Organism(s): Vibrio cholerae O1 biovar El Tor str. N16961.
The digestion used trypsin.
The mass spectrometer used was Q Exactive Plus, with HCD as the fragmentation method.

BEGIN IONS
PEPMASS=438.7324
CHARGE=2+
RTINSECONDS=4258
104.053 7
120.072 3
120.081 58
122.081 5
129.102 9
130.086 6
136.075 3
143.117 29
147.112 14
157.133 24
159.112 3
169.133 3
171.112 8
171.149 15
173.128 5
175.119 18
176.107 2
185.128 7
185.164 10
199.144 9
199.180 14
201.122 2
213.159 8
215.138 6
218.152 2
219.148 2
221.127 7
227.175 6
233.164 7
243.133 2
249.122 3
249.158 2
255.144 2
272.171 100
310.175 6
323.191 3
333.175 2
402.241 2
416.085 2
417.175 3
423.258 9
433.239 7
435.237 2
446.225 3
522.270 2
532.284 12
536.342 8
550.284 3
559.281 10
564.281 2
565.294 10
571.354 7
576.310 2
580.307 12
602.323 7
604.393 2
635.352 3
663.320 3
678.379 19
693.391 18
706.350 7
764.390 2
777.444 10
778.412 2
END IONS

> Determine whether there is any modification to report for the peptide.
Modifications to report: none.

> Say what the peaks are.
120.081 = imm F, 143.117 = a2, 171.112 = b2, 175.119 = y1, 255.144 = y2-NH3, 272.171 = y2, 559.281 = y5, 706.350 = y6

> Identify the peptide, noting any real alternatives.
GLFTADPR - 85%

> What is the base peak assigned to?
The signal at m/z 272.171 corresponds to y2, namely the last 2 residues (PR), charge 1+.

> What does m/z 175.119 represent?
That's y1 at m/z 175.119, in other words the last residue (R), charge 1+.

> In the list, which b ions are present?
b2.

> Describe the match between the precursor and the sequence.
We calculate m/z 438.7323, so the error is +0.1 ppm.